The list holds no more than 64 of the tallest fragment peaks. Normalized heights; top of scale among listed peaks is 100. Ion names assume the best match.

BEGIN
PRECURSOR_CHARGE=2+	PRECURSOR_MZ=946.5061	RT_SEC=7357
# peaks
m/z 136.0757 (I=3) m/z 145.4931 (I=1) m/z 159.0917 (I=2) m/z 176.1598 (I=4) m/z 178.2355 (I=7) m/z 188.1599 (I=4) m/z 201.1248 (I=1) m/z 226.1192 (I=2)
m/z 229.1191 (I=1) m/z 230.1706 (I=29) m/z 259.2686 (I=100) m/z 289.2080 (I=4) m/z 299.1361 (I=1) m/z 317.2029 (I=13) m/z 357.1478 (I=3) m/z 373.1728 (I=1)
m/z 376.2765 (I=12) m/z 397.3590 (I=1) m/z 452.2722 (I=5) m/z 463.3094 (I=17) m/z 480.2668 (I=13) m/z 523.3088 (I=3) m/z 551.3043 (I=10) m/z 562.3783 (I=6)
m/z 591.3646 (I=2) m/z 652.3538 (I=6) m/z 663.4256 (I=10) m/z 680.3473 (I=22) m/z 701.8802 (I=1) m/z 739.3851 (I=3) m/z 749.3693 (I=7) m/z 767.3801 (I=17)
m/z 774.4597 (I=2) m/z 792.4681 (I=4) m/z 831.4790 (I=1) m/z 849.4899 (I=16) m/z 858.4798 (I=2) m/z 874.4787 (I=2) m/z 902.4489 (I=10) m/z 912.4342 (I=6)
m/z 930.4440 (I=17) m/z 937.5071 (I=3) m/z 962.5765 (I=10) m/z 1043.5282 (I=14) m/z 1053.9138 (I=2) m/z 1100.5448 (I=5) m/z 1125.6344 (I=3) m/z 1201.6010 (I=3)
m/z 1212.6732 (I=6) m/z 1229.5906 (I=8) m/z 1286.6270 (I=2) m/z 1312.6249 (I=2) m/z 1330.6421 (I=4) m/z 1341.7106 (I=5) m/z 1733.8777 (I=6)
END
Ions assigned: 376.28 (y1 +K[+229.1629]) | 463.31 (y2 +S) | 562.38 (y3 +V) | 663.43 (y4 +T) | 792.47 (y5 +E) | 849.49 (y6 +G) | 962.58 (y7 +L) | 1125.63 (y8 +Y) | 1212.67 (y9 +S) | 1341.71 (y10 +E) | 317.20 (b1 +[+229.1629]-S) | 480.27 (b2 +Y) | 551.30 (b3 +A) | 680.35 (b4 +E) | 767.38 (b5 +S) | 930.44 (b6 +Y) | 1043.53 (b7 +L) | 1100.54 (b8 +G) | 1229.59 (b9 +E) | 1330.64 (b10 +T) | 774.46 (y5-H2O) | 831.48 (y6-H2O) | 749.37 (b5-H2O) | 912.43 (b6-H2O) | 1312.62 (b10-H2O) | 289.21 (a1) | 452.27 (a2) | 523.31 (a3) | 652.35 (a4) | 739.39 (a5) | 902.45 (a6) | 1201.60 (a9) | 937.51 (parent-H2O²⁺) | 201.12 (int TV) | 136.08 (Imm-Y) | 230.17 (whole tag)
Proposed peptides:
- [+229.1629]-SYAESYLGETVSK[+229.1629], 0.99
Modified residues: a TMT 6/10/11-plex tag on the N-terminus and a TMT 6/10/11-plex tag on K13
Precursor mass error: -0.2 ppm
Cleavages seen: 12 of 12
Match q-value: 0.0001
Source protein: Chaperone protein DnaK (dnaK, P17820)
Species: Bacillus subtilis
Observed mass: 1890.998 Da

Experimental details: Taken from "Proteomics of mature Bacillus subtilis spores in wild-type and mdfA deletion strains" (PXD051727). Organism: Bacillus subtilis PY79. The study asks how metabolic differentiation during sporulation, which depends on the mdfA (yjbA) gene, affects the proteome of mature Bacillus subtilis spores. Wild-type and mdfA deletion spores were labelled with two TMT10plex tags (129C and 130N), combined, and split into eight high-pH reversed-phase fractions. The sample: strain: PY79; material: mature spores; extract: high pH reversed-phase peptide fraction; fraction: 3. The digest was prepared with trypsin. Measurements were performed with Orbitrap Fusion as the instrument.